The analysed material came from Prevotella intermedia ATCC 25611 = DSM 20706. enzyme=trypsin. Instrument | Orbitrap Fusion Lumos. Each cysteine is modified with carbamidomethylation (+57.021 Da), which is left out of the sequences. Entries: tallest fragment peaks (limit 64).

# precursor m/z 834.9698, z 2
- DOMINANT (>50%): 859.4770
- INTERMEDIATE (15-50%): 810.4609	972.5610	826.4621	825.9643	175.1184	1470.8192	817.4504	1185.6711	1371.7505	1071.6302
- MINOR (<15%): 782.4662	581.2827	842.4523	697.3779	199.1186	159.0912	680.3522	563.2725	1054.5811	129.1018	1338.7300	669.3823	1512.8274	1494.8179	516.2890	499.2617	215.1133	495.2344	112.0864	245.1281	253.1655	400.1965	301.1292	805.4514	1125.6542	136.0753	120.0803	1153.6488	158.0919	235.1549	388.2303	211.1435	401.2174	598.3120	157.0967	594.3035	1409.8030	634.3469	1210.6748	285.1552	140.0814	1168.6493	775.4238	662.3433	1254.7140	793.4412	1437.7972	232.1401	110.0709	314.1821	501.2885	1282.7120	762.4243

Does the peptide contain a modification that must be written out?
Yes, report acetylation on the N-terminus.

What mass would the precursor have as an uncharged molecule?
First m/z − 1.00728, then × 2: 1667.925 Da.

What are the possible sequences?
1) [Acetyl]-RVWNVIPFVGAGVGR: probable

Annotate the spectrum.
175.1184 [y1 +R], 232.1401 [y2 +G], 388.2303 [y4 +GV], 516.2890 [y6 +GA], 762.4243 [y8 +FV], 859.4770 [y9 +P], 972.5610 [y10 +I], 1071.6302 [y11 +V], 1185.6711 [y12 +N], 1371.7505 [y13 +W], 1470.8192 [y14 +V], 199.1186 [b1 +[Acetyl]-R], 598.3120 [b4 +VWN], 697.3779 [b5 +V], 810.4609 [b6 +I], 1054.5811 [b8 +PF], 1153.6488 [b9 +V], 1210.6748 [b10 +G], 1338.7300 [b12 +AG], 1437.7972 [b13 +V], 1494.8179 [b14 +G], 158.0919 [y1-NH3], 215.1133 [y2-NH3], 314.1821 [y3-NH3], 499.2617 [y6-NH3], 842.4523 [y9-NH3], 1168.6493 [y12-NH3], 581.2827 [b4-NH3], 680.3522 [b5-NH3], 793.4412 [b6-NH3], 669.3823 [a5], 782.4662 [a6], 1125.6542 [a9], 1409.8030 [a13], 825.9643 [p-H2O^2+], 826.4621 [p-NH3^2+], 129.1018 [VG-CO internal], 157.0967 [VG internal], 211.1435 [IP internal], 245.1281 [PF internal], 285.1552 [VGAG internal], 301.1292 [WN internal], 400.1965 [VWN internal], 401.2174 [PFVG internal], 112.0864 [R-NH3 immonium], 120.0803 [F immonium], 159.0912 [W immonium]

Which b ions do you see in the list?
b1, b4, b5, b6, b8, b9, b10, b12, b13 and b14.

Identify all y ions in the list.
y1, y2, y4, y6, y8, y9, y10, y11, y12, y13 and y14.